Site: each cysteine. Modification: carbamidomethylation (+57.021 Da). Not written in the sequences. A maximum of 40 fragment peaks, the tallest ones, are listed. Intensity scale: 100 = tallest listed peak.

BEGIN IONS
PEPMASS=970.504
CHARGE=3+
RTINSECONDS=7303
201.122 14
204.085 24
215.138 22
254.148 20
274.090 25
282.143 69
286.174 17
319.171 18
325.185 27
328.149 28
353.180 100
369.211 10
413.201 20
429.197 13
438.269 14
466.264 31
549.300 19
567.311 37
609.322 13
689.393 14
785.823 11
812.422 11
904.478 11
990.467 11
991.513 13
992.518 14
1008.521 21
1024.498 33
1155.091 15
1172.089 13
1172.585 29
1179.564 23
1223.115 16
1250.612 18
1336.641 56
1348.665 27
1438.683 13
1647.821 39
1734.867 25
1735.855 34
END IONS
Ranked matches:
1. (pyro)-QAVAITPETPAISPLTPSQPDAQHSELK (prob. 90%)
Calculated mass: 2908.4818 Da
Matched intensity: 71%
Bonds covered: 11 of 27
Taxon: Sparus aurata
Observed mass: 2908.490 Da
Residues whose order the peaks leave open: Q1-V3, P7-T9, A11-I12, P14-T16, P17-Q19, P20-D21, A22-K28
Assigned peaks:
internal IS 201.122
internal IT 215.138
a3 254.148
b3 282.143
internal AIT 286.174
a4 325.185
internal TPE 328.149
b4 353.180
internal PAIS 369.211
internal TPET 429.197
a5 438.269
b5 466.264
b6-H2O 549.300
b6 567.311
internal PETPAI 609.322
y7 812.422
b10 991.513
b10 13C 992.518
y19²⁺ 1008.521
y9 1024.498
y22²⁺ 1172.089
y22²⁺ 13C 1172.585
y12 1336.641
y15 1647.821
y16 1734.867

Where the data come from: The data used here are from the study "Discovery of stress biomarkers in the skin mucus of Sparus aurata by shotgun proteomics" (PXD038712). Sample species: Sparus aurata. Sample conditions: material: skin mucus; treatment: hypoxia. Peptides were produced with trypsin as the protease. The spectra were recorded on Q Exactive.